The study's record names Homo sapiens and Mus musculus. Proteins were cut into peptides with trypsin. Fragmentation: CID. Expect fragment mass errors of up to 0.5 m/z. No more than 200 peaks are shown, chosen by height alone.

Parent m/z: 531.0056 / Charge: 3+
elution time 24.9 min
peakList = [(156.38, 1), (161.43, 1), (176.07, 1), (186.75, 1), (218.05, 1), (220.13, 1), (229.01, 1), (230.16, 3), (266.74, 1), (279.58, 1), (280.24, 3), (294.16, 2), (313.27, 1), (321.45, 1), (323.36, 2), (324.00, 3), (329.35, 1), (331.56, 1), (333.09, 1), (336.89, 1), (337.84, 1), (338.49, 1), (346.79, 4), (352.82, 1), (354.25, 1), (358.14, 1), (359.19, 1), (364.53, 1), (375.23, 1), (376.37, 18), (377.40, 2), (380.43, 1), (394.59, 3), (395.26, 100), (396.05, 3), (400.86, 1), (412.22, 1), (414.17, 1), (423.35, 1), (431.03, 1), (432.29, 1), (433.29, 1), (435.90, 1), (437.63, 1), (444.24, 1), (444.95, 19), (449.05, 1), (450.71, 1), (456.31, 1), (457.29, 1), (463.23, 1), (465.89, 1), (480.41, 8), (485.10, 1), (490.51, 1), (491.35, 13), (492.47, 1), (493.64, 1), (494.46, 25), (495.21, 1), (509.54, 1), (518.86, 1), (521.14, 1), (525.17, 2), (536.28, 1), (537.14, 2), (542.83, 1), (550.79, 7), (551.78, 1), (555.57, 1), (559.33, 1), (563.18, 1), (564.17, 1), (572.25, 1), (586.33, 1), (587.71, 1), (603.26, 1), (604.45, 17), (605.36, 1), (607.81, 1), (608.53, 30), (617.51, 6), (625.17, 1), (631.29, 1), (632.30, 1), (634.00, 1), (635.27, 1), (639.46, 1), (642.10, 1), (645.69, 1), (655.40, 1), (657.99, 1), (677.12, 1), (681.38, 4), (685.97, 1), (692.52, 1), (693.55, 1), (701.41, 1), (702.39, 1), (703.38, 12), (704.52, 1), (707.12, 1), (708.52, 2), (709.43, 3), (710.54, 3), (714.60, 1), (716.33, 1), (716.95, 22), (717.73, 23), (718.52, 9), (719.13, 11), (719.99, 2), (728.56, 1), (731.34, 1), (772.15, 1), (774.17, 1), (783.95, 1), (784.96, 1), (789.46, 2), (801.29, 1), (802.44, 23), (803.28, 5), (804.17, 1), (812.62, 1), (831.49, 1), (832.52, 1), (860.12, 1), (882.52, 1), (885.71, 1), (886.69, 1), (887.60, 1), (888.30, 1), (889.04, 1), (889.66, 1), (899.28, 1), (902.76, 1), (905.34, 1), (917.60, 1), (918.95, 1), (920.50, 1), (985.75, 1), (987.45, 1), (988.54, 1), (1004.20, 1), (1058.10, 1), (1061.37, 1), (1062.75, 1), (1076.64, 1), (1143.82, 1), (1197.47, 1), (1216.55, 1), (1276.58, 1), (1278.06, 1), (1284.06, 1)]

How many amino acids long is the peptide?
Its length is 8 residues.

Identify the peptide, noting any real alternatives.
[TMT6plex]-K[TMT6plex]SDVVLDK[TMT6plex]
Confidence: very strong

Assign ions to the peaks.
mz,ion
294.16,b1++
376.37,y1
377.40,y1 isotope
395.26,b3++
444.95,b4++
491.35,y2
492.47,y2 isotope
494.46,b5++
525.17,prec-H2O+++
550.79,b6++
604.45,y3
605.36,y3 isotope
608.53,b7++
703.38,y4
704.52,y4 isotope
802.44,y5
803.28,y5 isotope

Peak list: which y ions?
y1, y2, y3, y4 and y5.

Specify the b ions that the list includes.
b1, b3, b4, b5, b6 and b7.

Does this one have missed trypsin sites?
Yes, 1; the enzyme did not cut after K1.